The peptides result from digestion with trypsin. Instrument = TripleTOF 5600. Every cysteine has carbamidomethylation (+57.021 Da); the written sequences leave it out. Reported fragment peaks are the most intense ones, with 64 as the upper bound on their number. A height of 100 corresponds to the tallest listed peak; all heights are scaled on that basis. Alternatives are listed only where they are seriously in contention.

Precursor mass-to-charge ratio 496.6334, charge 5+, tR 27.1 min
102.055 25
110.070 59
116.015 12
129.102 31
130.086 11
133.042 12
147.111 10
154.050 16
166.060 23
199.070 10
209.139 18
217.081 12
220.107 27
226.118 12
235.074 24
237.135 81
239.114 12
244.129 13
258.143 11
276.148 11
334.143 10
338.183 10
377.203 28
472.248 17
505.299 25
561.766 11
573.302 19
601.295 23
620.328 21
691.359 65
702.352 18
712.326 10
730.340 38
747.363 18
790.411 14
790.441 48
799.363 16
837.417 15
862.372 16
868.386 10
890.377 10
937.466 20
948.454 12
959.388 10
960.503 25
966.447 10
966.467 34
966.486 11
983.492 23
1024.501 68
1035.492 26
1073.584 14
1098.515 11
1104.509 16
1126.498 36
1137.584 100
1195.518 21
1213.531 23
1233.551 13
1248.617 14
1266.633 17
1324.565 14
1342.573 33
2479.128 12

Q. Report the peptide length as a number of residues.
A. The peptide is 21 residues long.

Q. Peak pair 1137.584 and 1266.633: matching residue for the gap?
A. The match is glutamate (E): gap 129.049, residue mass 129.043.

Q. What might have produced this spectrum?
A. VHTVRDEECSELSM[Oxidation]VADKTEK, 99%

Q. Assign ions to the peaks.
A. 147.111 y1, 377.203 y3, 505.299 y4, 620.328 y5, 691.359 y6, 790.441 y7, 937.466 y8, 1024.501 y9, 1137.584 y10, 1266.633 y11, 237.135 b2, 338.183 b3, 837.417 b7, 966.467 b8, 1126.498 b9, 1213.531 b10, 1342.573 b11, 129.102 y1-H2O, 130.086 y1-NH3, 258.143 y2-H2O, 960.503 y9-CH4SO, 1073.584 y10-CH4SO, 1248.617 y11-H2O, 948.454 b8-H2O, 1195.518 b10-H2O, 1324.565 b11-H2O, 209.139 a2, 199.070 internal SE-H2O, 217.081 internal SE, 235.074 internal SM[Oxidation], 239.114 internal HT, 244.129 internal DK, 334.143 internal SM[Oxidation]V, 102.055 imm(E), 110.070 imm(H), 133.042 imm(C(cam))

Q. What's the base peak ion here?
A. m/z 1137.584 is y10: the last 10 residues (LSMVADKTEK), charge 1+.

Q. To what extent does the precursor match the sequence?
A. Computed m/z 496.6346, giving -2.4 ppm error.

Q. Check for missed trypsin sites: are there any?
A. missed=2; after R5 and K18.

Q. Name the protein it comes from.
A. Major urinary protein 17 (Mup17, B5X0G2), residues 74 to 94; the same sequence is also encoded elsewhere (other genes: 4).